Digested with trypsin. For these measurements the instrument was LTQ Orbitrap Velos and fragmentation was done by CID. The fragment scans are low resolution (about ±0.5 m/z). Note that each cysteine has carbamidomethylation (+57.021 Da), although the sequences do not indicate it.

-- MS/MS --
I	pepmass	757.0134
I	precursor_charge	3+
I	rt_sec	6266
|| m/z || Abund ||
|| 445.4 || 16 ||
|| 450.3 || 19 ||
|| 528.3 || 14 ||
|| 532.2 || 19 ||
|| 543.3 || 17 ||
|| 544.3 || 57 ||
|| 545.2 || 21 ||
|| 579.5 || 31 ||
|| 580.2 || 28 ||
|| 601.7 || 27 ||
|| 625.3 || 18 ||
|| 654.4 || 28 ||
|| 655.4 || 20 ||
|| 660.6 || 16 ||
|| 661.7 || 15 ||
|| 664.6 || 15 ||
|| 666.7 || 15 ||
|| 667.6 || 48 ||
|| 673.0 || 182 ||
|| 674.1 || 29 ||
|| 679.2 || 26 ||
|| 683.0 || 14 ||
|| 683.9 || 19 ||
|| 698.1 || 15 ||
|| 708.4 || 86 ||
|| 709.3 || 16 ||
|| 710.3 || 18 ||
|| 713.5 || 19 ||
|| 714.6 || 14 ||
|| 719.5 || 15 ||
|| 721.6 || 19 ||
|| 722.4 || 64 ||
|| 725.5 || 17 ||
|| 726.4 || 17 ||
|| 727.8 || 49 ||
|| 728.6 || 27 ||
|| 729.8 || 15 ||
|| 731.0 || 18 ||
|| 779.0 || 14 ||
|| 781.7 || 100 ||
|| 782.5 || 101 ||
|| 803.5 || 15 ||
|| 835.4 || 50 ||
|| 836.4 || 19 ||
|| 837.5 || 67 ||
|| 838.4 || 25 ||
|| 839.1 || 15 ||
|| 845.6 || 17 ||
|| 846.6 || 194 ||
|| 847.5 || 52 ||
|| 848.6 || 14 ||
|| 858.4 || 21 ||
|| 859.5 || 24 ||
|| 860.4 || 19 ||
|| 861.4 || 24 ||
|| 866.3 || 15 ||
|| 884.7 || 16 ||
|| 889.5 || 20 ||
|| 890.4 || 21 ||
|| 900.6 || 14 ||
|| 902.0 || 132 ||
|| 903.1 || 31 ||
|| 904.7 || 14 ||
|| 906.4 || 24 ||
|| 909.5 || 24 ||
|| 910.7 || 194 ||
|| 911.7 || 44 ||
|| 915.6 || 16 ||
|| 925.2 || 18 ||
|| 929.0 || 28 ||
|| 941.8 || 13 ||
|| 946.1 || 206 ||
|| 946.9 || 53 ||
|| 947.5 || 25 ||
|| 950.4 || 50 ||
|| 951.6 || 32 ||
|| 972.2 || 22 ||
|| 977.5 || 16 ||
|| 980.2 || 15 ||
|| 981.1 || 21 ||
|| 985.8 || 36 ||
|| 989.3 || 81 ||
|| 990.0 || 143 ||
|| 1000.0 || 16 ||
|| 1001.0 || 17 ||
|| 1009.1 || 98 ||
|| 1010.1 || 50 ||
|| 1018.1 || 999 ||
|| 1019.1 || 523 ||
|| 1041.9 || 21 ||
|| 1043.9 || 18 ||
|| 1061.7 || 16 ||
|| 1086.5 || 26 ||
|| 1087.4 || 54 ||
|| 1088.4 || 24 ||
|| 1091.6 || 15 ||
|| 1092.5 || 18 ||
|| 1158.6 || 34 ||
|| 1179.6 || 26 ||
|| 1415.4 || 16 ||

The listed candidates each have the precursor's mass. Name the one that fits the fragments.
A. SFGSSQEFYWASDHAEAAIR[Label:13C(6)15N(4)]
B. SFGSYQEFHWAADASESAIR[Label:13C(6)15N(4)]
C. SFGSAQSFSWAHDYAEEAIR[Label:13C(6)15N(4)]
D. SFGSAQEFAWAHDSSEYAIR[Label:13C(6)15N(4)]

Chosen: D (SFGSAQEFAWAHDSSEYAIR[Label:13C(6)15N(4)]). Ion types: b and y; matched: 7 for A, 7 for B, 10 for C and 21 for D.

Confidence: 99%
Explained peaks: {"544.3": "y9^2", "673.0": "y11^2", "708.4": "y12^2", "781.7": "y13^2", "835.4": "y7", "836.4": "y7 M+1", "846.6": "y14^2", "910.7": "y15^2", "946.1": "y16^2", "950.4": "y8", "989.3": "y17^2", "1009.1": "y18-H2O^2", "1018.1": "y18^2", "1087.4": "y9", "1088.4": "y9 M+1", "1158.6": "y10"}